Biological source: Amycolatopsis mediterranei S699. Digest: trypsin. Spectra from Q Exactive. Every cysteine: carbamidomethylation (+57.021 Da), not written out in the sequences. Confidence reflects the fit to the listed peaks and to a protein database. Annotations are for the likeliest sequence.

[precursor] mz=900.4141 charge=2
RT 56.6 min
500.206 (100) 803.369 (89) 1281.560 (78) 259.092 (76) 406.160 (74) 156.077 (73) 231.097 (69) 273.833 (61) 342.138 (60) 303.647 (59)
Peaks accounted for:
- 156.08: y(1)
- 231.10: a(2)
- 259.09: b(2)
- 342.14: y(3)
- 406.16: b(3)
- 500.21: y(5)
- 803.37: y(8)
- 1281.56: y(12)
ID: EEFLSYLDGFVSAGEH
Chance of being right: 90%
Also possible: none found
Theoretical neutral mass: 1798.8050 Da; Intensity explained: 84%; Observed mass: 1798.814 Da; Residues whose order the peaks leave open: S5-D8, G9-V11, S12-A13, G14-E15